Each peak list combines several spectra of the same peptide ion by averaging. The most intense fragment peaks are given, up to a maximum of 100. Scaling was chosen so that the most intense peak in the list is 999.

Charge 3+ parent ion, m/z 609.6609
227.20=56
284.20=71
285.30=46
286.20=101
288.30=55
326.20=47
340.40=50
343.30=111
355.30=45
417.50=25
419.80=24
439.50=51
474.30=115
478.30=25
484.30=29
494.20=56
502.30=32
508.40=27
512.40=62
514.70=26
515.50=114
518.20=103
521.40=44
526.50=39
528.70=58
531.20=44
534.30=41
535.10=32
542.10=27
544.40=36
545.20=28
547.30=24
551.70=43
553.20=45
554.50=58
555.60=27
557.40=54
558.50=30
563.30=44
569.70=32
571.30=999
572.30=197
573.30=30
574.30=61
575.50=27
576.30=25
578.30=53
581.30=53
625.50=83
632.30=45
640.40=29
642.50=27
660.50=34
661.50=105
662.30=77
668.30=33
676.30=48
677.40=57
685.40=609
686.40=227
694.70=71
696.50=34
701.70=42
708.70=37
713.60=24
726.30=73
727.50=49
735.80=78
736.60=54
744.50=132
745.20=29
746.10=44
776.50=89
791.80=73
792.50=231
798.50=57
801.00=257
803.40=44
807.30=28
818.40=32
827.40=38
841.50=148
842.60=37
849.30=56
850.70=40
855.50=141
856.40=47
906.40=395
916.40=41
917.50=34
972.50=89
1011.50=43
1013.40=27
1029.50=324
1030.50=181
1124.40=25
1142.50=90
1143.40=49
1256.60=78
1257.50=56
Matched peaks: y5 (571.30) | y6 (685.40) | b10 (1029.50) | y15²⁺ (801.00) | y6 isotope (686.40) | y5 isotope (572.30) | b10 isotope (1030.50) | b8 (841.50) | y8 (855.50) | y14²⁺ (744.50) | y4 (474.30) | b10²⁺ (515.50) | y6²⁺ (343.30) | y5²⁺ (286.20) | b11 (1142.50) | b9 (972.50) | b6 (625.50) | y7 (798.50) | b2 (227.20) | y2 (288.30) | b11 isotope (1143.40) | y8 isotope (856.40) | b8 isotope (842.60)
Best candidate: LLIVDATDMGLNPGEIR (confidence 0.99)
Molecular formula: C79H135N21O26S

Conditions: Species sampled: Escherichia coli. Fragmentation was carried out by CID. The fragment scans are low resolution (about ±0.5 m/z).